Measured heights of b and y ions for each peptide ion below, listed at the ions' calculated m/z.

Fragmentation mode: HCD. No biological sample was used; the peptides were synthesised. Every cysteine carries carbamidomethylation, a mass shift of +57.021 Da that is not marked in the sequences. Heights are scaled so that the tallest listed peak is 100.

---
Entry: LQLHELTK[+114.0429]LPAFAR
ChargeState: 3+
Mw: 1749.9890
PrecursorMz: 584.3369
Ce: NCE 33
peaks:
  - [175.119, 4.0, "y1"]
  - [242.150, 8.0, "b2"]
  - [246.156, 1.0, "y2"]
  - [281.161, 17.0, "y5^2"]
  - [355.234, 1.0, "b3"]
  - [393.224, 5.0, "y3"]
  - [464.262, 9.0, "y4"]
  - [492.293, 3.0, "b4"]
  - [539.306, 4.0, "b8^2"]
  - [561.314, 100.0, "y5"]
  - [595.848, 1.0, "b9^2"]
  - [621.336, 8.0, "b5"]
  - [674.398, 11.0, "y6"]
  - [698.888, 2.0, "y11^2"]
  - [734.420, 8.0, "b6"]
  - [755.430, 2.0, "y12^2"]
  - [819.460, 1.0, "y13^2"]
  - [835.467, 7.0, "b7"]
  - [916.536, 2.0, "y7"]
  - [1017.584, 1.0, "y8"]
  - [1077.605, 3.0, "b8"]
  - [1130.668, 1.0, "y9"]
  - [1190.689, 2.0, "b9"]

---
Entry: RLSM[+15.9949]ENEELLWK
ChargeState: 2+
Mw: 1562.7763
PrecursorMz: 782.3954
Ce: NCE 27
peaks:
  - [147.113, 37.5, "y1"]
  - [333.192, 100.0, "y2"]
  - [446.276, 25.0, "y3"]
  - [503.219, 12.5, "b8^2"]
  - [559.360, 12.5, "y4"]
  - [559.761, 12.5, "b9^2"]
  - [1005.431, 37.5, "b8"]
  - [1118.515, 37.5, "b9"]
  - [1231.599, 87.5, "b10"]
  - [1417.678, 25.0, "b11"]

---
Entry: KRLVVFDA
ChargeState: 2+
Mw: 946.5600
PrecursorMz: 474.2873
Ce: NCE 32
peaks:
  - [205.082, 65.0, "y2"]
  - [249.182, 5.0, "b4^2"]
  - [298.716, 11.0, "b5^2"]
  - [352.150, 13.0, "y3"]
  - [372.250, 7.0, "b6^2"]
  - [398.287, 5.0, "b3"]
  - [429.763, 47.0, "b7^2"]
  - [497.356, 48.0, "b4"]
  - [596.424, 100.0, "b5"]
  - [743.493, 58.0, "b6"]
  - [819.472, 4.0, "y7"]
  - [858.520, 30.0, "b7"]

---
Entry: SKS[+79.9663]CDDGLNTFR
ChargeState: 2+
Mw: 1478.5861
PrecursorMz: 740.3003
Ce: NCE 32
peaks:
  - [175.119, 22.0, "y1"]
  - [216.134, 100.0, "b2"]
  - [322.187, 8.0, "y2"]
  - [383.133, 3.0, "b3"]
  - [423.235, 9.0, "y3"]
  - [537.278, 18.0, "y4"]
  - [549.238, 2.0, "y9^2"]
  - [650.362, 5.0, "y5"]
  - [658.190, 4.0, "b5"]
  - [696.784, 2.0, "y11^2"]
  - [707.383, 60.0, "y6"]
  - [773.217, 2.0, "b6"]
  - [822.410, 35.0, "y7"]
  - [937.437, 21.0, "y8"]
  - [1097.468, 53.0, "y9"]
  - [1264.466, 13.0, "y10"]

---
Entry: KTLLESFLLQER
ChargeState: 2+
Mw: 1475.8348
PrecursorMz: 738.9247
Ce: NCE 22
peaks:
  - [175.119, 32.6, "y1"]
  - [230.150, 41.6, "b2"]
  - [304.162, 21.3, "y2"]
  - [343.234, 27.0, "b3"]
  - [432.220, 48.3, "y3"]
  - [456.318, 62.9, "b4"]
  - [545.304, 52.8, "y4"]
  - [567.811, 9.0, "y9^2"]
  - [585.361, 75.3, "b5"]
  - [624.353, 9.0, "y10^2"]
  - [658.388, 43.8, "y5"]
  - [672.393, 23.6, "b6"]
  - [674.877, 21.3, "y11^2"]
  - [805.457, 39.3, "y6"]
  - [819.461, 23.6, "b7"]
  - [892.489, 96.6, "y7"]
  - [932.545, 30.3, "b8"]
  - [1021.531, 100.0, "y8"]
  - [1045.629, 28.1, "b9"]
  - [1134.615, 55.0, "y9"]
  - [1173.688, 15.7, "b10"]
  - [1247.699, 64.0, "y10"]
  - [1302.730, 18.0, "b11"]
  - [1348.747, 95.5, "y11"]

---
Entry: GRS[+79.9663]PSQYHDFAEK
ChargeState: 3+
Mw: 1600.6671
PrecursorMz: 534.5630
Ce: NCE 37
peaks:
  - [147.113, 64.0, "y1"]
  - [214.130, 20.0, "b2"]
  - [276.155, 20.0, "y2"]
  - [347.193, 15.0, "y3"]
  - [373.677, 24.0, "y6^2"]
  - [381.128, 45.0, "b3"]
  - [455.209, 8.0, "y7^2"]
  - [494.261, 32.0, "y4"]
  - [497.201, 32.0, "b8^2"]
  - [554.714, 100.0, "b9^2"]
  - [562.754, 3.0, "y9^2"]
  - [609.288, 48.0, "y5"]
  - [628.248, 25.0, "b10^2"]
  - [663.767, 11.0, "b11^2"]
  - [693.272, 24.0, "b6"]
  - [746.347, 44.0, "y6"]
  - [856.335, 29.0, "b7"]
  - [909.410, 17.0, "y7"]
  - [993.394, 4.0, "b8"]
  - [1124.501, 3.0, "y9"]

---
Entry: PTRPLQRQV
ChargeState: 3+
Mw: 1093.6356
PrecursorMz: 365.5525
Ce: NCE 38
peaks:
  - [118.086, 6.0, "y1"]
  - [178.108, 3.0, "b3^2"]
  - [199.108, 12.0, "b2"]
  - [226.634, 3.0, "b4^2"]
  - [246.145, 4.0, "y2"]
  - [283.176, 2.0, "b5^2"]
  - [347.206, 4.0, "b6^2"]
  - [355.209, 9.0, "b3"]
  - [370.724, 12.0, "y6^2"]
  - [402.246, 11.0, "y3"]
  - [425.256, 3.0, "b7^2"]
  - [448.775, 8.0, "y7^2"]
  - [452.262, 2.0, "b4"]
  - [499.299, 60.0, "y8^2"]
  - [530.305, 26.0, "y4"]
  - [565.346, 3.0, "b5"]
  - [643.389, 22.0, "y5"]
  - [693.404, 4.0, "b6"]
  - [740.441, 100.0, "y6"]